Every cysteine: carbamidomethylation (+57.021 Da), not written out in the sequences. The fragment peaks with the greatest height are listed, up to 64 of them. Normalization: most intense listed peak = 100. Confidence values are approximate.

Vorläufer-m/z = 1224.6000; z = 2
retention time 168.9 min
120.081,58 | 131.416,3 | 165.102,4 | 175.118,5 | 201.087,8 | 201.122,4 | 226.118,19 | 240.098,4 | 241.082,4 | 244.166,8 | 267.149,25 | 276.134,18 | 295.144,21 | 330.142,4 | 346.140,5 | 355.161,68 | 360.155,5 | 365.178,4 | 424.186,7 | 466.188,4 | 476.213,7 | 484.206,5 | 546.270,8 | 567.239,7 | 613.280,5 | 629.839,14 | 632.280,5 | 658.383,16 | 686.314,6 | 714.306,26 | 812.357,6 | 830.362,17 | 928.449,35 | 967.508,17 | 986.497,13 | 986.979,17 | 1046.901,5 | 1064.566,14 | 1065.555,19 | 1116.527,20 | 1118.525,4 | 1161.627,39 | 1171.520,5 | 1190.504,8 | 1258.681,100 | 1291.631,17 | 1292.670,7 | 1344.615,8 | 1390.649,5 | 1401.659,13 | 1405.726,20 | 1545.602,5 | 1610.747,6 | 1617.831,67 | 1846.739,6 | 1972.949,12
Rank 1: EAFQPQEPDFPPPPPDLEQLR via the M+1 peak
Confidence in the match: 90%
PTMs: none
Calculated mass: 2446.1805 Da
Bonds covered: 10 of 20
From protein: Vinculin (VCL, P18206)
Location: 833-853
Observed mass: 2447.185 Da (M+1 peak)
Identified fragments: imm. F 120.081 | y1 175.118 | b2 201.087 | int. QP 226.118 | int. FQ 276.134 | b3-H2O 330.142 | int. PQE 355.161 | int. PDF 360.155 | b4 476.213 | int. PQEPD 567.239 | y11²⁺ 629.839 | y5 658.383 | int. PQEPDF 714.306 | b7-H2O 812.357 | b7 830.362 | y8 967.508 | y17²⁺ 986.497 | y9 1064.566 | y10 1161.627 | b10-H2O 1171.520 | y11 1258.681 | y12 1405.726 | y14 1617.831

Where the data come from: The origin of the sample is Homo sapiens. The protease here was trypsin. Ions fragmented via HCD.